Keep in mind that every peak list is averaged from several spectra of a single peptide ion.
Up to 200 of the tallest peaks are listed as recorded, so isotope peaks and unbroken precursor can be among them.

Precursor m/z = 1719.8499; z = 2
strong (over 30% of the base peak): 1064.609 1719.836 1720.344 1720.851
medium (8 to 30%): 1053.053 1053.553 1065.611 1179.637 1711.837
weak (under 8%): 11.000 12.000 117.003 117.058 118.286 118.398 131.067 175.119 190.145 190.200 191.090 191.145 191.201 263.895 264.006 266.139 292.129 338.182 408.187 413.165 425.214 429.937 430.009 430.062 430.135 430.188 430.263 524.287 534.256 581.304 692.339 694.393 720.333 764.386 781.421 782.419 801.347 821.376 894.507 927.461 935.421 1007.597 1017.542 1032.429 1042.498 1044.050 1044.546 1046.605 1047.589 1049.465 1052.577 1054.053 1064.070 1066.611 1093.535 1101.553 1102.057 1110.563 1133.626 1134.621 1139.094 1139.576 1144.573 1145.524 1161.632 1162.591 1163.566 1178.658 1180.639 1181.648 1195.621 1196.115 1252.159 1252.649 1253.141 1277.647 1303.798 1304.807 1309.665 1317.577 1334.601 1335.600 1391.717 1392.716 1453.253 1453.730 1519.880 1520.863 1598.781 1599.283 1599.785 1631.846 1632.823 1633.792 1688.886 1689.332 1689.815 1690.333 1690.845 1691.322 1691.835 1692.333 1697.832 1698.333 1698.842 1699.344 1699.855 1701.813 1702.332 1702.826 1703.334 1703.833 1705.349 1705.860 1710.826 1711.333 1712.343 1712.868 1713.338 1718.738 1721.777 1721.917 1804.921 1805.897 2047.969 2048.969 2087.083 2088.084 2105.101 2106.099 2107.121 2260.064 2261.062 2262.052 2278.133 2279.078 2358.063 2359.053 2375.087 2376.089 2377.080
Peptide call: LEYQWTNNIGDANTIGTRPDN(+0.98)GLLSLGVSYR, 99%
PTMs: deamidation on N21; Calculated mass: 3437.6852 Da; Cleavages seen: 21 of 30; Stretches of unproven order: L1-E2, Y3-Q4, I9-G10, N13-R18, P19-D20
Peaks accounted for:
y1: 175.119
int. YQ: 292.129
y2: 338.182
y3-NH3: 408.187
y3: 425.214
y4: 524.287
b4: 534.256
y5: 581.304
a5: 692.339
y6: 694.393
b5: 720.333
y7: 781.421
y7 M+1: 782.419
b6: 821.376
y8: 894.507
b7: 935.421
y9: 1007.597
y19²⁺: 1017.542
y20-H2O²⁺: 1044.050
y20-H2O²⁺ M+1: 1044.546
y10-H2O: 1046.605
y10-NH3: 1047.589
b8: 1049.465
y20²⁺: 1053.053
y20²⁺ M+1: 1053.553
y20²⁺ M+2: 1054.053
y10: 1064.609
y10 M+1: 1065.611
y10 M+2: 1066.611
y21-H2O²⁺: 1101.553
y21-H2O²⁺ M+1: 1102.057
y21²⁺: 1110.563
b9-NH3: 1145.524
y11-H2O: 1161.632
y11: 1179.637
y11 M+1: 1180.639
y11 M+2: 1181.648
y23²⁺: 1195.621
y23²⁺ M+1: 1196.115
y24²⁺: 1252.649
y24²⁺ M+1: 1253.141
y12-NH3: 1277.647
y25²⁺: 1309.665
b11-NH3: 1317.577
b11: 1334.601
b11 M+1: 1335.600
y13: 1391.717
y13 M+1: 1392.716
y29²⁺: 1598.781
y29²⁺ M+1: 1599.283
y29²⁺ M+2: 1599.785
y15-NH3: 1631.846
y15-NH3 M+1: 1632.823
p-NH3²⁺: 1711.333
p-NH3²⁺ M+1: 1711.837
p-NH3²⁺ M+2: 1712.343
p-NH3²⁺ M+3: 1712.868
p²⁺: 1719.836
p²⁺ M+1: 1720.344
p²⁺ M+2: 1720.851
b18: 2047.969
b18 M+1: 2048.969
y20-H2O: 2087.083
y20-H2O M+1: 2088.084
y20: 2105.101
y20 M+1: 2106.099
y20 M+2: 2107.121
b20: 2260.064
b20 M+1: 2261.062
b20 M+2: 2262.052
b21-NH3: 2358.063
b21-NH3 M+1: 2359.053
b21: 2375.087
b21 M+1: 2376.089
b21 M+2: 2377.080

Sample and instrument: The sample material stems from Escherichia coli. Fragmentation method: HCD.